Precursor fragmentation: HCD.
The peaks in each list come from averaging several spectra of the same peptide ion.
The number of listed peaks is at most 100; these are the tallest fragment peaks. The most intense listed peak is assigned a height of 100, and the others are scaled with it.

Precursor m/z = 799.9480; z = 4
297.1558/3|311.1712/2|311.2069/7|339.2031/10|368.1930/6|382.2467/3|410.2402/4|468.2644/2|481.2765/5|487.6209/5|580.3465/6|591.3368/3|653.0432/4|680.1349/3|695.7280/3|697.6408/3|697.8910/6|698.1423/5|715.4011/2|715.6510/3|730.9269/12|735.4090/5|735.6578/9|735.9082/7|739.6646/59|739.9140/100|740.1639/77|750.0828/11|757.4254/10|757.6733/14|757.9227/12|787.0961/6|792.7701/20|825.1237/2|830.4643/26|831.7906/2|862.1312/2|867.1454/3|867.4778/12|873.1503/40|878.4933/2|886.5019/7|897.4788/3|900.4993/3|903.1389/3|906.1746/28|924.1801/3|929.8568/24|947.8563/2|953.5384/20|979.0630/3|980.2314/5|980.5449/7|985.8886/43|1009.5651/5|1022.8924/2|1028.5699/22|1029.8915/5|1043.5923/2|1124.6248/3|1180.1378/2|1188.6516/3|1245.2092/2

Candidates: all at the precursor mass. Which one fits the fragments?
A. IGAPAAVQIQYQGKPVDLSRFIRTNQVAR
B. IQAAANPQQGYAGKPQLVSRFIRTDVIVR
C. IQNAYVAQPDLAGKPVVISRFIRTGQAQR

A: IGAPAAVQIQYQGKPVDLSRFIRTNQVAR. The number of matched b and y ions is 23 for A, 4 for B and 5 for C.

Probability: 99%
Assignments:
739.9140: y26++++ isotope
740.1639: y26++++ 2nd isotope
739.6646: y26++++
985.8886: y26+++
873.1503: y22+++
906.1746: y23+++
830.4643: y21+++
929.8568: y24+++
1028.5699: y28+++
792.7701: y20+++
953.5384: y25+++
757.6733: y27++++ isotope
757.9227: y27++++ 2nd isotope
730.9269: y12++
750.0828: y19+++
339.2031: b4
757.4254: y27++++
311.2069: a4
886.5019: y15++
580.3465: b7
487.6209: y12+++
481.2765: b6
1009.5651: y27+++
653.0432: y17+++
410.2402: b5
297.1558: internal-GAPA
695.7280: y18+++
1124.6248: y19++
1188.6516: y20++
591.3368: y15+++
979.0630: y17++
382.2467: a5
1180.1378: y20-NH3++
311.1712: internal-APAA